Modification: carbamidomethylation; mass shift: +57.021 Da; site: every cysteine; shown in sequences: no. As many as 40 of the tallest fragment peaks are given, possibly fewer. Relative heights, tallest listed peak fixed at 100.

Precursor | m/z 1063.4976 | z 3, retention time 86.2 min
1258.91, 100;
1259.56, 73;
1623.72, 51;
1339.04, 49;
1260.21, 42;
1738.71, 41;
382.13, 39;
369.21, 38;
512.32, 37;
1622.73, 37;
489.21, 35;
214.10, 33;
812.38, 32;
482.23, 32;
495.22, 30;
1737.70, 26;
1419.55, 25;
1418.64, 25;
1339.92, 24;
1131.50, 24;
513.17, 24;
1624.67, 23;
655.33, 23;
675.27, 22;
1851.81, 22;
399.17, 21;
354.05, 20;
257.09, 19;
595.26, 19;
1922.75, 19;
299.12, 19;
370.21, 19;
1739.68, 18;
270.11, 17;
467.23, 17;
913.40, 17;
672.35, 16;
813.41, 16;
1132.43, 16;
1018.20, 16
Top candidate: AAAANLCPGDVILAIDGFGTESMTHADAQDR picked at isotope +1 (moderate, 80%)
Peak identities: 489.21: y4; 675.27: y6; 812.38: y7; 913.40: y8; 1131.50: y10; 1418.64: y13; 1737.70: y16; 1018.20: y19++; 1258.91: y24++; 1339.04: y25++; 214.10: b3; 399.17: b5; 512.32: b6; 672.35: b7; 382.13: b5-NH3; 495.22: b6-NH3; 655.33: b7-NH3; 257.09: a4 or b6++; 1622.73: y15 or b17; 813.41: y7 M+1; 1132.43: y10 M+1; 1419.55: y13 M+1

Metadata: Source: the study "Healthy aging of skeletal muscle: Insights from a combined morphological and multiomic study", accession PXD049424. Sample from Homo sapiens. The protease used was trypsin. Mass spectrometer: Orbitrap Fusion Lumos. Fragmentation method: HCD. MS2 resolution: low (0.5 m/z tolerance).